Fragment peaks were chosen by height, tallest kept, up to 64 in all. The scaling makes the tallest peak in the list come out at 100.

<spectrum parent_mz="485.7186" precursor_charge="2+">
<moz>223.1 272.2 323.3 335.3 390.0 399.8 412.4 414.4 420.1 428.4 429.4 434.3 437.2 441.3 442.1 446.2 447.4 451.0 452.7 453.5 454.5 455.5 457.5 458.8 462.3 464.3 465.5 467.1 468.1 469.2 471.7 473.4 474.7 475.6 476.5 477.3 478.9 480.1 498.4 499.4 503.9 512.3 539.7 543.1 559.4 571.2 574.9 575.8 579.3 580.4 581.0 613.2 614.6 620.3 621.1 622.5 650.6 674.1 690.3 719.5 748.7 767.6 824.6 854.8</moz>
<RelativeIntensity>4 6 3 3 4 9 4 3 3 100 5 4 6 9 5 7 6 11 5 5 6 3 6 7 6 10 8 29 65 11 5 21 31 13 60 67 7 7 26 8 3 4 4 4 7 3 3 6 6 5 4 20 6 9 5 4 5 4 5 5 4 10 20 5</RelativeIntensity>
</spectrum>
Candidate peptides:
1. DGGKDYMGK 99%
Mods: none; Molecular formula: C40H63N11O15S; Explained intensity: 37%; Cleavages seen: 7 of 8; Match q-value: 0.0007
Assignments:
335.3 y3
498.4 y4
613.2 y5
399.8 y7^2+
428.4 y8^2+
473.4 b5
767.6 b7
824.6 b8
476.5 precursor-18^2+
499.4 y4 M+1

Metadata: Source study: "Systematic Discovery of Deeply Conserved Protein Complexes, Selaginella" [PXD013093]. organism=Selaginella moellendorffii. Sample details: run type: fraction series; material: green tissue; extract: native protein extract, size exclusion chromatography; fraction: SEC fraction 26. Digestion enzyme: trypsin. Which instrument? Orbitrap Fusion Lumos. Fragment masses are of low resolution, good to about 0.5 m/z.